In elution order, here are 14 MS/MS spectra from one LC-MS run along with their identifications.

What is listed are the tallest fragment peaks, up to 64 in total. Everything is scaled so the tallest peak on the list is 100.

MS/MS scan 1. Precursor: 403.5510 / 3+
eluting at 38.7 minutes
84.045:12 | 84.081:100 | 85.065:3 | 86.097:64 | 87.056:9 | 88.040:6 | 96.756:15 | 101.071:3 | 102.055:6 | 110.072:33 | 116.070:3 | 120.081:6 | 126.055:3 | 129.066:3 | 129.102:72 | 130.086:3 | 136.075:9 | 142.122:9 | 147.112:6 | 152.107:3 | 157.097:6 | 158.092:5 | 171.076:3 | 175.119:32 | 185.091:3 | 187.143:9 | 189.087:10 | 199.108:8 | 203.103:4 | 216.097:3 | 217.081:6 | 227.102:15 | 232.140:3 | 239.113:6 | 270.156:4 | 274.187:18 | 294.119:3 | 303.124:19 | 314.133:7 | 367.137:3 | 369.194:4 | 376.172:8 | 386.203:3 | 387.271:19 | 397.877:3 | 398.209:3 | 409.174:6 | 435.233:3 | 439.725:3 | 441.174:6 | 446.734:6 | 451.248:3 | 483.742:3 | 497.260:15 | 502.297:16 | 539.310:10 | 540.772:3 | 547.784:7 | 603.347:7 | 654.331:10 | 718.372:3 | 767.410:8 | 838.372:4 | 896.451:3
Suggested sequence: KSPEIDHQVR
Estimated confidence: 0.99
Other candidates: nothing close
Modified residues: none
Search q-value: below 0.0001
From protein: Uncharacterized protein (TRIADDRAFT_55198, B3RU90)
Ion assignments:
y1 +R	175.119
y2 +V	274.187
y4 +HQ	539.310
y4++	270.156
y5 +D	654.331
y6 +I	767.410
y7 +E	896.451
y8++ +P	497.260
y9++ +S	540.772
b3++ +KSP	157.097
y1-NH3	158.092
y7-H2O++	439.725
b2-NH3	199.108
prec-NH3+++	397.877
int SPE	314.133
E-H2O immonium	84.045
K-NH3 immonium	84.081
L/I immonium	86.097
D immonium	88.040
Q immonium	101.071
E immonium	102.055
H immonium	110.072
prec-NH3+++ isotope	398.209

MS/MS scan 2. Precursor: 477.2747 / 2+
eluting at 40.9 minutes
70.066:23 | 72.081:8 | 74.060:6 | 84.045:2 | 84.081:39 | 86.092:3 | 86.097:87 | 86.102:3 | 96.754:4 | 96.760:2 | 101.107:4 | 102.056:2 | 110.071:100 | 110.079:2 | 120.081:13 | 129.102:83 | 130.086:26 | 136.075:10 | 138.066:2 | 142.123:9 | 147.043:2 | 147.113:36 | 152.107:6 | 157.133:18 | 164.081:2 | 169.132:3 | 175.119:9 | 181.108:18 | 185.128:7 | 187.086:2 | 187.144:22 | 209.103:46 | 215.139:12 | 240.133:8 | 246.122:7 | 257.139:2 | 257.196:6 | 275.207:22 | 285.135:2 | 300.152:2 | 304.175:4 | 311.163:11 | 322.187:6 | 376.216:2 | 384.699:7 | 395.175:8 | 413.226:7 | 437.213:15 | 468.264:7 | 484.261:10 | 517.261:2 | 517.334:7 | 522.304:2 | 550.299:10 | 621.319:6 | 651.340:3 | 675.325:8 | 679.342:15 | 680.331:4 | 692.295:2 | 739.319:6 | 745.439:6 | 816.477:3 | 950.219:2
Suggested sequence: HALDLEKK
Estimated confidence: 0.99
Other candidates: nothing close
Modified residues: none
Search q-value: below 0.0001
From protein: Ferritin (TRIADDRAFT_37874, B3RZS9)
Ion assignments:
y1 +K	147.113
y2 +K	275.207
y4 +LE	517.334
y6 +LD	745.439
y7 +A	816.477
b2 +HA	209.103
b3 +L	322.187
b4 +D	437.213
b5 +L	550.299
b6 +E	679.342
y1-H2O	129.102
y1-NH3	130.086
y2-H2O	257.196
b3-H2O	304.175
a2	181.108
a5	522.304
prec-H2O++	468.264
int AL-CO	157.133
int AL	185.128
int ALD	300.152
E-H2O immonium	84.045
K-NH3 immonium	84.081
L/I immonium	86.097
K immonium	101.107
E immonium	102.056
H immonium	110.071

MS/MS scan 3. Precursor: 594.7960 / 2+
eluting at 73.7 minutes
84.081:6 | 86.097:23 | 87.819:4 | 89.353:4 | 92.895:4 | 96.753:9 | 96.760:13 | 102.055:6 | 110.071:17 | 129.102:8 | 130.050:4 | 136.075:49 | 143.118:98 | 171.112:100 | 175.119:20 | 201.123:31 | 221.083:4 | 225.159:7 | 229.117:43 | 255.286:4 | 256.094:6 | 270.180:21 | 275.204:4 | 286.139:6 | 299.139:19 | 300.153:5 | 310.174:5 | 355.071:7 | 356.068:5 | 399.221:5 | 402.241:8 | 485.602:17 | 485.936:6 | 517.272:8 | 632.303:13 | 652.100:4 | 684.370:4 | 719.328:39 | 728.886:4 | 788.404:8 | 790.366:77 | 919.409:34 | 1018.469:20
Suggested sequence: AVVEASDDNIR
Estimated confidence: 0.99
Other candidates: nothing close
Modified residues: none
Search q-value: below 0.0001
From protein: Uncharacterized protein (TRIADDRAFT_33763, B3SD55)
Ion assignments:
y1 +R	175.119
y3 +NI	402.241
y4 +D	517.272
y5 +D	632.303
y6 +S	719.328
y7 +A	790.366
y8 +E	919.409
y9 +V	1018.469
b2 +AV	171.112
b3 +V	270.180
b4 +E	399.221
a2	143.118
int VE-CO	201.123
int VE	229.117
int VEA	300.153
L/I immonium	86.097
E immonium	102.055

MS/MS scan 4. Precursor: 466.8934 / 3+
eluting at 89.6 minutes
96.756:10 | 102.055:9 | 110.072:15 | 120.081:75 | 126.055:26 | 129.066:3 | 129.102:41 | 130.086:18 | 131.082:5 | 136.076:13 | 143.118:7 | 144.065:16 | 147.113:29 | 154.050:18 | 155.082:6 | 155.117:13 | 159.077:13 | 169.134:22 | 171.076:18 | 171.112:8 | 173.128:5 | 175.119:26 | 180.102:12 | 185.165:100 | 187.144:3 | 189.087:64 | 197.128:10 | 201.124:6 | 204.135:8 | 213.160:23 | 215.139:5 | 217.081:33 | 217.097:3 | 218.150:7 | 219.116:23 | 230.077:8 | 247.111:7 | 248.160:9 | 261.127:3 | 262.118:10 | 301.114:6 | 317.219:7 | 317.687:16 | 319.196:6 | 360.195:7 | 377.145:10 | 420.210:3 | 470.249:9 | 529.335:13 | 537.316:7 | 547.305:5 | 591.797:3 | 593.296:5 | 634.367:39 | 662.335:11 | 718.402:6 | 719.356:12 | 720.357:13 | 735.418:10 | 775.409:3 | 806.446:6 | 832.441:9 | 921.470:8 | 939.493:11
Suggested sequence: SEFNDATPSFKR
Estimated confidence: 0.99
Other candidates: nothing close
Modified residues: none
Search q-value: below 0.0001
From protein: RRM domain-containing protein (TRIADDRAFT_57615, B3RZY1)
Ion assignments:
y1 +R	175.119
y4 +SFK	537.316
y5 +P	634.367
y5++	317.687
y6 +T	735.418
y7 +A	806.446
y8 +D	921.470
y10++ +FN	591.797
b2 +SE	217.081
a2	189.087
int NDA	301.114
int FND	377.145
E immonium	102.055
F immonium	120.081
Another precursor seems to contribute: VIM[+15.9949]VTGDHPITAK, 3+, precursor 466.59. Ions: y1 147.113, b2 213.160, y2 218.150, y3 319.196, b3 360.195, y5 529.335, y9 939.493

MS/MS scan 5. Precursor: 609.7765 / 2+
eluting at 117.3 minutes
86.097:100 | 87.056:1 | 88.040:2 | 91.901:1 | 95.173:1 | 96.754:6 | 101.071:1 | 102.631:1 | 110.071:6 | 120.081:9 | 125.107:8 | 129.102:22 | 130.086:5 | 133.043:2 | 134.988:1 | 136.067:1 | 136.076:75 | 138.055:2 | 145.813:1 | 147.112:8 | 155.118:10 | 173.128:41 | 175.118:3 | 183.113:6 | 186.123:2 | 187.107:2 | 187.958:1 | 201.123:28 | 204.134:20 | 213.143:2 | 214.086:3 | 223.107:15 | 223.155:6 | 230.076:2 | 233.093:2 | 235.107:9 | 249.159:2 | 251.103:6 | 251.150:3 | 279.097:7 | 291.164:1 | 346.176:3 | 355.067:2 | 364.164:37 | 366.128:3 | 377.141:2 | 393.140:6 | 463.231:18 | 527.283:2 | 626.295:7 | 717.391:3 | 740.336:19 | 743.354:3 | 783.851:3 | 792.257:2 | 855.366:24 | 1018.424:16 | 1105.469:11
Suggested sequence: LSYDNYVC[+57.0215]GK
Estimated confidence: 0.99
Other candidates: nothing close
Modified residues: carbamidomethylation on C8
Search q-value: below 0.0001
From protein: Retinol dehydrogenase 8 (TRIADDRAFT_63470, B3RJC7)
Ion assignments:
y1 +K	147.112
y2 +G	204.134
y3 +C[+57.0215]	364.164
y4 +V	463.231
y5 +Y	626.295
y6 +N	740.336
y7 +D	855.366
y8 +Y	1018.424
y9 +S	1105.469
b2 +LS	201.123
y1-H2O	129.102
y1-NH3	130.086
y2-H2O	186.123
y2-NH3	187.107
b2-H2O	183.113
b3-H2O	346.176
a2	173.128
int SY-CO	223.107
int DN	230.076
int SY-H2O	233.093
int SY	251.103
int YD	279.097
int SYD	366.128
int YDN	393.140
L/I immonium	86.097
N immonium	87.056
D immonium	88.040
C(cam) immonium	133.043
Y immonium	136.076

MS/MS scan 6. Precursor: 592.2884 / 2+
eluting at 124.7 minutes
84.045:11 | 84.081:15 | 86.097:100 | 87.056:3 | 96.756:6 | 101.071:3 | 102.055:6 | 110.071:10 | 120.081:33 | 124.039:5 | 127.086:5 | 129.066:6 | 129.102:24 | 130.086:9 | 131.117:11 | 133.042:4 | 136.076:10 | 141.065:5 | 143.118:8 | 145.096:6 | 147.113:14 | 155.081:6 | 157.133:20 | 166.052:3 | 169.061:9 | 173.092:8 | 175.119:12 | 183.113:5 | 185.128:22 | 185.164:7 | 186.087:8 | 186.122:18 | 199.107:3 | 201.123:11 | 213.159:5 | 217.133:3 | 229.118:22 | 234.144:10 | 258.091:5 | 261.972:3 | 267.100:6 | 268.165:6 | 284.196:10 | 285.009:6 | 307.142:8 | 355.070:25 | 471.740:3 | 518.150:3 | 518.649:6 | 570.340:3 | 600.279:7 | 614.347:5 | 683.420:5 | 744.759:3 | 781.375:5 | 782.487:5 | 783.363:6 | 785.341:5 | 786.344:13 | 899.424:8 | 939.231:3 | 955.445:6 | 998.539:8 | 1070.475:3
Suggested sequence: IDATAEYLC[+57.0215]K
Estimated confidence: 0.99
Other candidates: nothing close
Modified residues: carbamidomethylation on C9
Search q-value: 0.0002
From protein: ATP-citrate synthase (TRIADDRAFT_22398, B3RQH9)
Ion assignments:
y1 +K	147.113
y2 +C[+57.0215]	307.142
y6	783.363
y8 +AT	955.445
y9 +D	1070.475
b2 +ID	229.118
y1-H2O	129.102
y1-NH3	130.086
a2	201.123
E-H2O immonium	84.045
K-NH3 immonium	84.081
L/I immonium	86.097
E immonium	102.055
C(cam) immonium	133.042
Y immonium	136.076

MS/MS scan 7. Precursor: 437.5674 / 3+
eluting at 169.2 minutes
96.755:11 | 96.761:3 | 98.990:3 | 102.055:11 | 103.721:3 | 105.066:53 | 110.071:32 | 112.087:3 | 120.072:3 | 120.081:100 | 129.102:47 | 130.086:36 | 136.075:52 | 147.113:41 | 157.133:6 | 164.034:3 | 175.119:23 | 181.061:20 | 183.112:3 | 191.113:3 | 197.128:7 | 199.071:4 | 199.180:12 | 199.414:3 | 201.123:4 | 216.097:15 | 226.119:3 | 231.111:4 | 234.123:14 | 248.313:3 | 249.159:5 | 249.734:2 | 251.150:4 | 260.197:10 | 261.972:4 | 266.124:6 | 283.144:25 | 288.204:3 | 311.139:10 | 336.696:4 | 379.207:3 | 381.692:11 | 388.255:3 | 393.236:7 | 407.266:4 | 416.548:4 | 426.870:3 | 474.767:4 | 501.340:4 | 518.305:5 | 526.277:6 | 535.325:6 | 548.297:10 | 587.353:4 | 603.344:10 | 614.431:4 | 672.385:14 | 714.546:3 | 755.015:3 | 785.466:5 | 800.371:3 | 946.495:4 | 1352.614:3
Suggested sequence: SQFYLHQFLK
Estimated confidence: 0.99
Other candidates: nothing close
Modified residues: none
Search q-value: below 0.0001
From protein: Glycosyl hydrolase family 13 catalytic domain-containing protein (TRIADDRAFT_52838, B3RKN9)
Ion assignments:
y1 +K	147.113
y2 +L	260.197
y3 +F	407.266
y4 +Q	535.325
y5 +H	672.385
y5++	336.696
y6 +L	785.466
y6++	393.236
y7++ +Y	474.767
y8++ +F	548.297
b2 +SQ	216.097
y1-H2O	129.102
y1-NH3	130.086
y4-NH3	518.305
b2-NH3	199.071
int LH	251.150
int HQ	266.124
int FY-CO	283.144
int FY	311.139
int LHQ	379.207
int LHQF	526.277
H immonium	110.071
F immonium	120.081
Y immonium	136.075

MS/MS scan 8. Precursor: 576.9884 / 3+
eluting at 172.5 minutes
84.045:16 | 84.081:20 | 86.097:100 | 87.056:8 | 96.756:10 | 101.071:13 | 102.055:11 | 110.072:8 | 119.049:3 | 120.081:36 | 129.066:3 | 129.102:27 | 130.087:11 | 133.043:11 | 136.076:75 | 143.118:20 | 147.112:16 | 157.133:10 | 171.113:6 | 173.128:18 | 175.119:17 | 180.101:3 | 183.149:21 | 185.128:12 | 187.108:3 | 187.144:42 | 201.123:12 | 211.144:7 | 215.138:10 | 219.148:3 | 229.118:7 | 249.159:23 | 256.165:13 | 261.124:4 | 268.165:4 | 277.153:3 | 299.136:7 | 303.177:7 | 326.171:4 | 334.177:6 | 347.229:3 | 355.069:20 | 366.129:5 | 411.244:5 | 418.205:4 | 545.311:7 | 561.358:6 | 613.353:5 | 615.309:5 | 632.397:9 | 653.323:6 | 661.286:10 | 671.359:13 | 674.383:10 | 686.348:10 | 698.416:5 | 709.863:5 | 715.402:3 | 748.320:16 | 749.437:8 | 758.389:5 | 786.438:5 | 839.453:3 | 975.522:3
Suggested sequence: TLRDEAPSNLATLSIK
Estimated confidence: 0.90
Other candidates: nothing close
Modified residues: none
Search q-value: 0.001
From protein: HID1 domain-containing protein (TRIADDRAFT_21464, B3RQA8)
Ion assignments:
y1 +K	147.112
y3 +SI	347.229
y5 +TL	561.358
y6 +A	632.397
b2 +TL	215.138
b5 +RDE	615.309
b6 +A	686.348
y1-H2O	129.102
y1-NH3	130.087
a2	187.144
int PSN	299.136
E-H2O immonium	84.045
K-NH3 immonium	84.081
L/I immonium	86.097
N immonium	87.056
E immonium	102.055
Another precursor seems to contribute: GIYYLGC[+57.0215]GVSGGEDGAR, 3+, precursor 577.60. Ions: b2 171.113, y1 175.119, y3 303.177, b3 334.177, y4 418.205, y7 661.286, y8 748.320

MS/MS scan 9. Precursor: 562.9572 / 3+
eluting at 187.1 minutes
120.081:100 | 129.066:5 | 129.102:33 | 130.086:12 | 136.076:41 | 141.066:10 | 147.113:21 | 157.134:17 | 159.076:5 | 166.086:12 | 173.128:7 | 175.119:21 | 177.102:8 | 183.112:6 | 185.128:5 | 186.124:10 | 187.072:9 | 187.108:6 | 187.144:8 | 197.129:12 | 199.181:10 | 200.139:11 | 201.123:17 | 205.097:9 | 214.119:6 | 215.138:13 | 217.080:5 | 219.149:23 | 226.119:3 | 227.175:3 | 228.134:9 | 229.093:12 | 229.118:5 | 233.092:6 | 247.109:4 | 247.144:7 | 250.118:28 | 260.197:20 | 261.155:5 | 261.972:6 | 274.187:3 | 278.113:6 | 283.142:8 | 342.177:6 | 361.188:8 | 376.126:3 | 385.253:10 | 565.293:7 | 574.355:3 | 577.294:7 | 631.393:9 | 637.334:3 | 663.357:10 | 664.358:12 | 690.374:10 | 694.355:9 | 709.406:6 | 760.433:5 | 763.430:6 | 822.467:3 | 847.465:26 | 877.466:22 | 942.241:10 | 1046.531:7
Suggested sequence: ADINNIDDEIAKDIK
Estimated confidence: 0.90
Other candidates: nothing close
Modified residues: none
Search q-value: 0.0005
From protein: Thioredoxin domain-containing protein (TRIADDRAFT_60230, B3S7N1)
Ion assignments:
y1 +K	147.113
y2 +I	260.197
y5 +AKD	574.355
y9	1046.531
y11++ +NI	637.334
y12++ +N	694.355
b2 +AD	187.072
y1-H2O	129.102
y1-NH3	130.086
a2	159.076

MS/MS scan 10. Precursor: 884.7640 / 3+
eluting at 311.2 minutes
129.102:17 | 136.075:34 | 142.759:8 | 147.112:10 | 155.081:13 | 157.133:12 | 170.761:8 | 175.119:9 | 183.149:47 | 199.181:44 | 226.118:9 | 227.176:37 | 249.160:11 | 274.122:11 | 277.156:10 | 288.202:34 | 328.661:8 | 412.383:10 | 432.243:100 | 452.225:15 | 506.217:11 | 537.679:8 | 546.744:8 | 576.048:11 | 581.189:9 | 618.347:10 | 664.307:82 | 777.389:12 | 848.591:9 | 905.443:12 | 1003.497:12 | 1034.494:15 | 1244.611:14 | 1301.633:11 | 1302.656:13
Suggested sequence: YIYDQC[+57.0215]PAVAAVGPIEQLPDYNR
Estimated confidence: 0.90
Other candidates: nothing close
Modified residues: carbamidomethylation on C6
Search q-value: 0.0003
From protein: Mitochondrial-processing peptidase subunit beta (TRIADDRAFT_63547, B3RIC4)
Ion assignments:
y1 +R	175.119
y3 +YN	452.225
y5 +PD	664.307
y6 +L	777.389
y7 +Q	905.443
y8 +E	1034.494
y10 +PI	1244.611
y11 +G	1301.633
b2 +YI	277.156
a2	249.160
Y immonium	136.075

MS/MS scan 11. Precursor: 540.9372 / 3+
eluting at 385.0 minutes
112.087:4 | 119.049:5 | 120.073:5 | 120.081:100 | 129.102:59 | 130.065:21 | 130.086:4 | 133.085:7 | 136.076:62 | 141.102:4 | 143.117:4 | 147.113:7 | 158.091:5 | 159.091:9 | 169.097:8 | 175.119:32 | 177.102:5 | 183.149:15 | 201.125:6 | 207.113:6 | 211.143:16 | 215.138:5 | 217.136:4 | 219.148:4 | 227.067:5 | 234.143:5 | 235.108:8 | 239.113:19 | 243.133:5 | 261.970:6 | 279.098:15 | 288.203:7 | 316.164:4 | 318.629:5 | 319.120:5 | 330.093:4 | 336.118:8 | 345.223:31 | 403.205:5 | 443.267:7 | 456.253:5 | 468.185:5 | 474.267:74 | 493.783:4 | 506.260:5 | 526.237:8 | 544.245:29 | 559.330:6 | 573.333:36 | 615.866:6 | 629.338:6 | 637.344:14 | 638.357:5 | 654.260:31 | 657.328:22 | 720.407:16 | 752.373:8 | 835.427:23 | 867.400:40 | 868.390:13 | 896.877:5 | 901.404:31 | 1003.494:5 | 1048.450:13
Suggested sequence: RDQGSLEDFVEGLR
Estimated confidence: 0.99
Other candidates: nothing close
Modified residues: none
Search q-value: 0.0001
From protein: EF-hand domain-containing protein (TRIADDRAFT_60842, B3S9B3)
Ion assignments:
y1 +R	175.119
y2 +L	288.203
y3 +G	345.223
y4 +E	474.267
y5 +V	573.333
y6 +F	720.407
y7 +D	835.427
b5	544.245
b6 +L	657.328
b8 +ED	901.404
y1-NH3	158.091
y4-H2O	456.253
b5-H2O	526.237
a6	629.338
int LE-CO	215.138
int LE	243.133
R-NH3 immonium	112.087
F immonium	120.081

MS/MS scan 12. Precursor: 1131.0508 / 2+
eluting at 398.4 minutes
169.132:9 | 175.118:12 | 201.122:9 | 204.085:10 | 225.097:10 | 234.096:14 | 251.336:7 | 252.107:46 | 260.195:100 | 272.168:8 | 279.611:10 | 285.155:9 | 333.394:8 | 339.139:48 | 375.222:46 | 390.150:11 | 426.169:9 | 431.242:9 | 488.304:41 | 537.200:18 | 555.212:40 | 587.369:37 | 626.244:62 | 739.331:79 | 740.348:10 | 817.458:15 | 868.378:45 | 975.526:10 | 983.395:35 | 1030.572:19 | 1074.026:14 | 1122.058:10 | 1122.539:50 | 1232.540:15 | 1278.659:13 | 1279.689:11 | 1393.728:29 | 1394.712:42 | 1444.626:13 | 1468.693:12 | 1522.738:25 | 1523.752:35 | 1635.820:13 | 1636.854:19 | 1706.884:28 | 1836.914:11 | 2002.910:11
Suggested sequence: GGHSSEALEDFTGGVTEVIDLK
Estimated confidence: 0.99
Other candidates: nothing close
Modified residues: none
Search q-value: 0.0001
From protein: Calpain-3 (TRIADDRAFT_63582, B3RJS5)
Ion assignments:
y2 +LK	260.195
y3 +D	375.222
y4 +I	488.304
y5 +V	587.369
y7 +TE	817.458
y10 +GGV	1030.572
y13 +DFT	1393.728
y14 +E	1522.738
y15 +L	1635.820
y16 +A	1706.884
y20++	1074.026
b3 +GGH	252.107
b4 +S	339.139
b5 +S	426.169
b6 +E	555.212
b7 +A	626.244
b8 +L	739.331
b9 +E	868.378
b10 +D	983.395
b15	1444.626
b3-H2O	234.096
b6-H2O	537.200
prec-NH3++	1122.539
int VT	201.122
int HS	225.097
y14 isotope	1523.752

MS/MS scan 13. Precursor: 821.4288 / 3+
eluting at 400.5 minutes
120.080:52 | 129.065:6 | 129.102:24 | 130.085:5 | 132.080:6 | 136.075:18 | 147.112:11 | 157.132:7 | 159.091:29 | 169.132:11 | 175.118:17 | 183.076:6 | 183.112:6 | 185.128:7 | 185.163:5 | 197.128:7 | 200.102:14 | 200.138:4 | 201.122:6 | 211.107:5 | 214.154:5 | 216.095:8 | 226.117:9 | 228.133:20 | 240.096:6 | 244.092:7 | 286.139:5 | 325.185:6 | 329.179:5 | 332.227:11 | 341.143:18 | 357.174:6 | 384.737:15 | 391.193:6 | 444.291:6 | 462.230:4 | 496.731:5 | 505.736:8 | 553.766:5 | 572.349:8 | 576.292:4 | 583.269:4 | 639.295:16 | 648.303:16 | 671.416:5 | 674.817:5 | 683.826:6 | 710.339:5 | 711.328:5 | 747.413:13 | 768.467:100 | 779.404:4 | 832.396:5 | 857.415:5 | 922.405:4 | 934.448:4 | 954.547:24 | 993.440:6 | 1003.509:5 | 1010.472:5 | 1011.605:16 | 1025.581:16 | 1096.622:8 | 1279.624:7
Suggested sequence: QIEGHTIC[+57.0215]ALGDAAAWPVQGLVR
Estimated confidence: 0.99
Other candidates: nothing close
Modified residues: carbamidomethylation on C8
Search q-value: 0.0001
From protein: NADH dehydrogenase [ubiquinone] flavoprotein 1, mitochondrial (TRIADDRAFT_28664, B3S4B4)
Ion assignments:
y1 +R	175.118
y4 +GLV	444.291
y5 +Q	572.349
y6 +V	671.416
y7 +P	768.467
y7++	384.737
y8 +W	954.547
y9 +A	1025.581
y10 +A	1096.622
b7	779.404
b9 +C[+57.0215]A	1010.472
b9++	505.736
b12++ +LGD	648.303
b13++ +A	683.826
b8-NH3	922.405
b9-NH3	993.440
b9-H2O++	496.731
b10-NH3++	553.766
b12-H2O++	639.295
b13-H2O++	674.817
b14-H2O++	710.339
a2	214.154
int AL-CO	157.132
int PV-CO	169.132
int AL	185.128
int PV	197.128
int VQ-CO	200.138
int VQ	228.133
int GDA	244.092
int LGD	286.139
int PVQ	325.185
int ALGD	357.174
W immonium	159.091

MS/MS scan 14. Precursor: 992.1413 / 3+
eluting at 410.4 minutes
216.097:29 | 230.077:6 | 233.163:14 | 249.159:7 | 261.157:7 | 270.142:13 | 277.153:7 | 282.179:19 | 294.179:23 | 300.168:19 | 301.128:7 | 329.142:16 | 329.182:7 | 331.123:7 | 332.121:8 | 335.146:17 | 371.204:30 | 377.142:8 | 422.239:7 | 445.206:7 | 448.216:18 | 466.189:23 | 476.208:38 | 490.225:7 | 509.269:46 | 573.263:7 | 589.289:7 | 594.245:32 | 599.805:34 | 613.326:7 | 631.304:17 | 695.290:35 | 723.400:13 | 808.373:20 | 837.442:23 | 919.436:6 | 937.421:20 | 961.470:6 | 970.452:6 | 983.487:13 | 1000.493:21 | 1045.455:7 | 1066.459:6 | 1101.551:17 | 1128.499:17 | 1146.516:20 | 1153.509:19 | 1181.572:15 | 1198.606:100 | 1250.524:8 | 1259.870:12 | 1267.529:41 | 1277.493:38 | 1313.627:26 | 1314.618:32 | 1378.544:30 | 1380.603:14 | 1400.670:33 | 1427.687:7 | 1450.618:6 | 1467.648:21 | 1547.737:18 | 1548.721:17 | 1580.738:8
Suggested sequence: VDNFISGADINTFLSINSEELTQMC[+57.0215]R
Estimated confidence: 0.90
Other candidates: nothing close
Modified residues: carbamidomethylation on C25
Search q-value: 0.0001
From protein: enoyl-CoA hydratase (TRIADDRAFT_58079, B3S2M5)
Ion assignments:
y2 +C[+57.0215]R	335.146
y3 +M	466.189
y4 +Q	594.245
y5 +T	695.290
y6 +L	808.373
y7 +E	937.421
y8 +E	1066.459
y9 +S	1153.509
y10 +N	1267.529
y11 +I	1380.603
y12 +S	1467.648
y13 +L	1580.738
b3 +VDN	329.142
b4 +F	476.208
b5 +I	589.289
b11	1146.516
y10-NH3	1250.524
y12-NH3	1450.618
y23-H2O++	1314.618
a4	448.216
int SGA	216.097
int INT	329.182
int NSE	331.123
int DNF	377.142
int DNFI	490.225

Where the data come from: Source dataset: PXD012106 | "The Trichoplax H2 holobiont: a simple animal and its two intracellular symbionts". Sample organism: Trichoplax sp. H2. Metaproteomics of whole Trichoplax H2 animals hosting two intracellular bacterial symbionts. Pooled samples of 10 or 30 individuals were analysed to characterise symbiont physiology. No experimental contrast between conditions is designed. Sample details: material: whole animals. Digestion was done with trypsin. Measured on Q Exactive (HCD).